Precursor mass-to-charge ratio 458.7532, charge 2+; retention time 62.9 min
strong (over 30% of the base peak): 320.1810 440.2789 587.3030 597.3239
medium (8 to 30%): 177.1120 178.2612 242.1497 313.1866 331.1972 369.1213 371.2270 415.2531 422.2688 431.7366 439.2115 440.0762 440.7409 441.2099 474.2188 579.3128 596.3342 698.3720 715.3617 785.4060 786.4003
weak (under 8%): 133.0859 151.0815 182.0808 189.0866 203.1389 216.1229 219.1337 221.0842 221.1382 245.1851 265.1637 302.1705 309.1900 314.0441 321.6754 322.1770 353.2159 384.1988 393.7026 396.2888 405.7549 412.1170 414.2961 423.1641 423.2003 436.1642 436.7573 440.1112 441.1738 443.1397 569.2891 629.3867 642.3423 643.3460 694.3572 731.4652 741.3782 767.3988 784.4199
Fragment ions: 219.13 [y2]; 302.17 [y3-H2O]; 320.18 [y3]; 579.31 [b6-H2O]; 597.32 [b6]; 629.39 [y6]; 698.37 [b7]; 767.40 [b8-H2O]; 785.41 [b8]
Candidates:
1. EASPLVTSI - 95%
Modified residues: none
Molecular formula: C40H69N9O15
Cleavages seen: 4 of 8
From protein: 3'-5' exoribonuclease HELZ2 (HELZ2, Q9BYK8)
Taxon: Homo sapiens
Measured neutral mass: 915.492 Da

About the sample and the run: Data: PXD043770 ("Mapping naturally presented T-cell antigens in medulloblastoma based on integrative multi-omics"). In terms of species, the sample is from Homo sapiens. Conditions of this sample: material: brain tumor tissue; clinical group: medulloblastoma; extract: HLA class I immunoprecipitation (W6/32). No digest: the peptides were measured without adding a protease. MS instrument: Orbitrap Fusion Lumos | fragmentation: CID.